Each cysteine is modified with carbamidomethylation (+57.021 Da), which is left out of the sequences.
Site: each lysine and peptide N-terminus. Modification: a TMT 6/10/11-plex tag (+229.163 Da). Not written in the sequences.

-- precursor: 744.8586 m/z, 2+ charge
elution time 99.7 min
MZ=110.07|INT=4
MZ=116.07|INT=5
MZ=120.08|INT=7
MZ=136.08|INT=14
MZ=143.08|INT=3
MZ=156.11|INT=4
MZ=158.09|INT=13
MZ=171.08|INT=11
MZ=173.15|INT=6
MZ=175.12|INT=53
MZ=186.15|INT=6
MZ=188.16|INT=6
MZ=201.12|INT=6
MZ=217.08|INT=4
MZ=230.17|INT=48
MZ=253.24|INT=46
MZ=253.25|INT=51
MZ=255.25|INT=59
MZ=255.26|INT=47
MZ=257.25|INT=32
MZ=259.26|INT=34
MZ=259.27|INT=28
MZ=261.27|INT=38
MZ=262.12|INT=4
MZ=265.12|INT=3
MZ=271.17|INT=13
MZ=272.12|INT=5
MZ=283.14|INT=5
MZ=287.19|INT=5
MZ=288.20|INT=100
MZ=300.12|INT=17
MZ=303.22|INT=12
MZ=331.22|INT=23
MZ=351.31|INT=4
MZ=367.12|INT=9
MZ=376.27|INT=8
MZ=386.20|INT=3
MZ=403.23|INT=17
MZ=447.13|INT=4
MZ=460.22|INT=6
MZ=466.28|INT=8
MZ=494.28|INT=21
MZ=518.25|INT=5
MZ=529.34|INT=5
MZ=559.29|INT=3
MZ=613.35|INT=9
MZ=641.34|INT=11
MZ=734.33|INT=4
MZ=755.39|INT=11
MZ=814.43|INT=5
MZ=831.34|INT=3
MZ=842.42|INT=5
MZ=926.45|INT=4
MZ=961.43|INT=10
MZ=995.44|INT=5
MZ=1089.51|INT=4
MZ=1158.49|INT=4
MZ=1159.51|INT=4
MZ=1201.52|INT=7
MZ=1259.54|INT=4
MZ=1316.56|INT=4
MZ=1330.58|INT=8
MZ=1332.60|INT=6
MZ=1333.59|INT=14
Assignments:
m/z 175.12: y1
m/z 288.20: y2
m/z 403.23: y3
m/z 518.25: y4
m/z 734.33: y6
m/z 995.44: y8
m/z 1158.49: y9
m/z 331.22: b1
m/z 494.28: b2
m/z 641.34: b3
m/z 755.39: b4
m/z 842.42: b5
m/z 1201.52: b8
m/z 158.09: y1-NH3
m/z 271.17: y2-NH3
m/z 386.20: y3-NH3
m/z 831.34: y7-NH3
m/z 303.22: a1
m/z 466.28: a2
m/z 613.35: a3
m/z 814.43: a5
m/z 447.13: int(SEDD)
m/z 120.08: immonium F
m/z 136.08: immonium Y
m/z 230.17: tag ion
Assignment: TYFNSEDDLR, 0.99
Elemental formula: C62[13C]4H98N15[15N]O23
Intensity explained: 44%
Bond coverage: 9 of 9
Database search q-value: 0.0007
Source protein: Prenylcysteine oxidase / farnesylcysteine lyase (MGAL_10B029304, A0A8B6ET55)
Organism: Mytilus galloprovincialis
Neutral mass: 1487.703 Da
Order not fixed by the main ion series: none

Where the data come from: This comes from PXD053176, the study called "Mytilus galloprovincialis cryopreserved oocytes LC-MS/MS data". The sample was prepared from Mytilus galloprovincialis. Sample details: material: oocytes; multiplexed conditions: seawater control, DMSO 1.5 M, ethylene glycol 1.5 M, each cryoprotectant with flash freezing or monitored slow freezing; fraction: 1. Protease for the digest: trypsin. Mass spectrometer: LTQ Orbitrap Elite.